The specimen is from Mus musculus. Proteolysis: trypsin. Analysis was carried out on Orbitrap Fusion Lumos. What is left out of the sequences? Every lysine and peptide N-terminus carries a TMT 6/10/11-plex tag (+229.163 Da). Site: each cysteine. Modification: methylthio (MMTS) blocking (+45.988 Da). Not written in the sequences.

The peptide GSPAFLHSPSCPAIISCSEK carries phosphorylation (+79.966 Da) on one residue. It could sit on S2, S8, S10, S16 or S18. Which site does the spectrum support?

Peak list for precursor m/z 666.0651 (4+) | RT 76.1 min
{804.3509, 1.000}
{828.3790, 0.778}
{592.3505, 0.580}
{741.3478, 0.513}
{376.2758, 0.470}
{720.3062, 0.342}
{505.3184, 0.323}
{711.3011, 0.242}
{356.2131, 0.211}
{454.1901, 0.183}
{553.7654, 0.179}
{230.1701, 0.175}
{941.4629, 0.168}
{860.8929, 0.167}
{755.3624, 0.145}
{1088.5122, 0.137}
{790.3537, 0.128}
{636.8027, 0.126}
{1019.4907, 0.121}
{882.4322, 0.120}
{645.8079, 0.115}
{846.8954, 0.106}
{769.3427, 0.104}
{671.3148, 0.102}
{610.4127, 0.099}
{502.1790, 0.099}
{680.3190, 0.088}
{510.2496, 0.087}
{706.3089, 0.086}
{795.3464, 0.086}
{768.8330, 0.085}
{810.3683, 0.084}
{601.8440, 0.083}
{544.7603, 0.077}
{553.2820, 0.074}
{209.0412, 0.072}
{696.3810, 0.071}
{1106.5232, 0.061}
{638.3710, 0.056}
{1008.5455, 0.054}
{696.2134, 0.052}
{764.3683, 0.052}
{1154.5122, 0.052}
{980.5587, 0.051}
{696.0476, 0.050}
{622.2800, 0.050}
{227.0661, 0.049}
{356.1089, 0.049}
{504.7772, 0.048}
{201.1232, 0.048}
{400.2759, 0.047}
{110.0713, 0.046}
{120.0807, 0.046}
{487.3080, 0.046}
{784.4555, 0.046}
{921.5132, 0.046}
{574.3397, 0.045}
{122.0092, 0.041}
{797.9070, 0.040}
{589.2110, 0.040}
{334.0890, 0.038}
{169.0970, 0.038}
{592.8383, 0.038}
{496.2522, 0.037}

Localized to S2: GS[Phospho]PAFLHSPSCPAIISCSEK. ion(s): b2 at 454.1901, b6 at 882.4322 and b7 at 1019.4907 | fits: S2 | does not fit: S8. The fragment evidence, b2 at 454.1901, b8 2+ at 553.7654 and b7 at 1019.4907, agrees with S2 but not with S10. The assignment to S2 agrees with b11 2+ at 720.3062, b13 2+ at 804.3509 and y5 at 828.3790, while the assignment to S16 does not.

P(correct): 99%
Assignments:
804.3509 → b13 2+
828.3790 → y5
592.3505 → y3
741.3478 → y4
376.2758 → y1
720.3062 → b11 2+
505.3184 → y2
711.3011 → b11-H2O 2+
356.2131 → b2-H3PO4
454.1901 → b2
553.7654 → b8 2+
230.1701 → cleaved tag
941.4629 → y6
860.8929 → b14 2+
755.3624 → b13-H3PO4 2+
1088.5122 → b8-H2O
636.8027 → b10-H2O 2+
1019.4907 → b7
882.4322 → b6
645.8079 → b10 2+
769.3427 → b5
671.3148 → b11-H3PO4 2+
502.1790 → PSCPA internal
510.2496 → b7 2+
795.3464 → b13-H2O 2+
768.8330 → b12 2+
810.3683 → y5-H2O
544.7603 → b8-H2O 2+
1106.5232 → b8
1008.5455 → b8-H3PO4
622.2800 → b4
504.7772 → b8-H3PO4 2+
201.1232 → IS internal
110.0713 → imm. H
120.0807 → imm. F
487.3080 → y2-H2O
784.4555 → b6-H3PO4
921.5132 → b7-H3PO4
574.3397 → y3-H2O
334.0890 → PSC internal
169.0970 → PA internal